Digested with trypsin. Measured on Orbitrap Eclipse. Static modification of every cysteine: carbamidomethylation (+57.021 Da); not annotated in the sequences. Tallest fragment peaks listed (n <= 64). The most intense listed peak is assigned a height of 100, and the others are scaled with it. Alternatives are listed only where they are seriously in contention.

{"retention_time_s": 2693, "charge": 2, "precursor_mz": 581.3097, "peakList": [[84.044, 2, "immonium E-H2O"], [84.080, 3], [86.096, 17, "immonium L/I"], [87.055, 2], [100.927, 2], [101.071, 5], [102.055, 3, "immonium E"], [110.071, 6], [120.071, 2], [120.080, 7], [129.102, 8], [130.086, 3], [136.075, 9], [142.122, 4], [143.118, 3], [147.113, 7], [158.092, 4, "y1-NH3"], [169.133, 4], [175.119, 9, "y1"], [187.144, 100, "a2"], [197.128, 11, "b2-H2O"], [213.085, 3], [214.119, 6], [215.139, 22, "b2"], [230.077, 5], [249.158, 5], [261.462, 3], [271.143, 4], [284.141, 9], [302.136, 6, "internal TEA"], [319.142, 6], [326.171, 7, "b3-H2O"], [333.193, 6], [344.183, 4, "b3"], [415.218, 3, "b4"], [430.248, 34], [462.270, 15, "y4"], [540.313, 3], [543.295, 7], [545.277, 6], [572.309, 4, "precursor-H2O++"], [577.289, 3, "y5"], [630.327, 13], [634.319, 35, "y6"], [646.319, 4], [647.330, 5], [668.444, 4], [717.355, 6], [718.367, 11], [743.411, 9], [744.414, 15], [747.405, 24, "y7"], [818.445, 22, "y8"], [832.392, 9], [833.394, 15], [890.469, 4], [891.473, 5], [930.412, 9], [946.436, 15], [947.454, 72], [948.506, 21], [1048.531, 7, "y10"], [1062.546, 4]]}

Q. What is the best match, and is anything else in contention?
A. {"LTEALGDSLSR": 0.99}
Probable second peptide in the scan: TLNDATDPWK (2+, m/z 580.78): 147.113 [y1] | 333.193 [y2] | 430.248 [y3] | 545.277 [y4] | 646.319 [y5] | 717.355 [y6] | 832.392 [y7] | 946.436 [y8]